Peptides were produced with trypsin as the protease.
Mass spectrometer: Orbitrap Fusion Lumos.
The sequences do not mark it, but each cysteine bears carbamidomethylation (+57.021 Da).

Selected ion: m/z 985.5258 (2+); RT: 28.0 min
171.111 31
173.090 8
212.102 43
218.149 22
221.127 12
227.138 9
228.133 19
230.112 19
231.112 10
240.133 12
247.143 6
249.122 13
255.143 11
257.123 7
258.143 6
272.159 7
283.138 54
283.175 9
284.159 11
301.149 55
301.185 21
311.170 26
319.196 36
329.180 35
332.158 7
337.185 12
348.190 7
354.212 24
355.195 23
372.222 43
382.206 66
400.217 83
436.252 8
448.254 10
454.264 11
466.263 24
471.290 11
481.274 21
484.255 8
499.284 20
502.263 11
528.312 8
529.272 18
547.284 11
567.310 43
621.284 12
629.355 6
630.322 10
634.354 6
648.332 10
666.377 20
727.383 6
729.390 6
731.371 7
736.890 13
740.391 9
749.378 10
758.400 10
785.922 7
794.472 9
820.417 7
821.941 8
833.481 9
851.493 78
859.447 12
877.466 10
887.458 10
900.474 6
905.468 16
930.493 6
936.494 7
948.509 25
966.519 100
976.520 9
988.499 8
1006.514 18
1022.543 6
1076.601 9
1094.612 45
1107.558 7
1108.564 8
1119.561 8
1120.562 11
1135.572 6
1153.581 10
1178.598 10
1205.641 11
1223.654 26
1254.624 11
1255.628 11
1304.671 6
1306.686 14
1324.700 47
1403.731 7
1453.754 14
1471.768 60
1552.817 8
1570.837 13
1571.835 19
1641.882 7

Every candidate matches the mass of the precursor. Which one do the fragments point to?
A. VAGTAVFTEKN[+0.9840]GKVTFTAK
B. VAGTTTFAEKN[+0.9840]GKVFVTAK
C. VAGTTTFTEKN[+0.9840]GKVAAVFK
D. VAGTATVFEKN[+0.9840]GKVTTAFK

A fits best. b and y ions with a match: 24 for A, 11 for B, 5 for C and 19 for D.

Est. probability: 0.99
Fragment ions:
- 966.519: y9
- 400.217: b5
- 851.493: y8
- 382.206: b5-H2O
- 1471.768: y13
- 301.149: int(KN[+0.9840]G)
- 1324.700: y12
- 1094.612: y10
- 372.222: a5
- 567.310: y5
- 212.102: int(AGT-H2O)
- 319.196: y3
- 329.180: b4
- 171.111: b2
- 311.170: b4-H2O
- 1223.654: y11
- 948.509: y9-H2O
- 466.263: y4
- 218.149: y2
- 481.274: b6-H2O
- 301.185: y3-H2O
- 499.284: b6
- 666.377: y6
- 230.112: int(AGT)
- 1571.835: y14+i
- 228.133: b3
- 1453.754: y13-H2O
- 1306.686: y12-H2O
- 1570.837: y14
- 249.122: int(FT)
- 240.133: int(EK-H2O)
- 221.127: int(FT-CO)
- 471.290: a6
- 1120.562: b11+i
- 1205.641: y11-H2O
- 448.254: y4-H2O
- 231.112: int(FT-H2O)
- 976.520: prec-H2O²⁺
- 1076.601: y10-H2O
- 833.481: y8-H2O
- 794.472: y7
- 173.090: int(TA)
- 1119.561: b11
- 1552.817: y14-H2O
- 785.922: y14²⁺
- 272.159: int(TAV)
- 348.190: int(VFT)
- 1403.731: b14
- 1641.882: y15
- 258.143: int(EK)
- 247.143: int(VF)
- 1304.671: b13
- 727.383: y13-H2O²⁺
- 900.474: y17²⁺
- 729.390: b8-H2O